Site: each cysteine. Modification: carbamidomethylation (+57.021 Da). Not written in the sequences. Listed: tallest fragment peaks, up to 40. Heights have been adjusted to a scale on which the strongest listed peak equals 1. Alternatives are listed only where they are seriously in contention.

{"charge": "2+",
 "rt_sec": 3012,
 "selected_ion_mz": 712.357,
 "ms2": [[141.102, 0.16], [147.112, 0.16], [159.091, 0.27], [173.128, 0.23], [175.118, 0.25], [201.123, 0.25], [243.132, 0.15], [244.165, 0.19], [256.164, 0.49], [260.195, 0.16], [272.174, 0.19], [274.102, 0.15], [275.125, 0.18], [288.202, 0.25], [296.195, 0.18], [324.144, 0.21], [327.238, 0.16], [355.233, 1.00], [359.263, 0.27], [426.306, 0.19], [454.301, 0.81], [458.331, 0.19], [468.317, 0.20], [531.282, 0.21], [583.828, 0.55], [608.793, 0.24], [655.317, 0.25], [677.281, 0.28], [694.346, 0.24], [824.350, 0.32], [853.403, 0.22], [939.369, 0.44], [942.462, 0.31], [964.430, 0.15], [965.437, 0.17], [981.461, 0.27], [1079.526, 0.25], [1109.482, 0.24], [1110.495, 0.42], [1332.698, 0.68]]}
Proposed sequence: ISLEQNESQTFK (90%)
Modified residues: none
Intensity explained: 18%
Bond coverage: 5 of 11
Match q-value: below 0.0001
Protein match: Kinesin-like protein KIF13A (KIF13A, Q9H1H9)
Location: 133-144
Organism: Homo sapiens
Precursor neutral mass: 1422.699 Da
Stretches of unproven order: I1-S2, N6-F11
Explained peaks: 147.11 y1, 173.13 a2, 201.12 b2, 296.20 b3-H2O, 853.40 y7, 964.43 y8-NH3, 965.44 y8-NH3 isotope, 981.46 y8, 1110.50 y9

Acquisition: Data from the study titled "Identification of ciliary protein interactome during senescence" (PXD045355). Species: Homo sapiens. The sample: strain: RPTEC/TERT1; material: renal proximal tubular epithelial cells; genotype: APEX2 only; extract: streptavidin enrichment of biotinylated proteins. Proteolytic enzyme: trypsin. Instrument used: Q Exactive.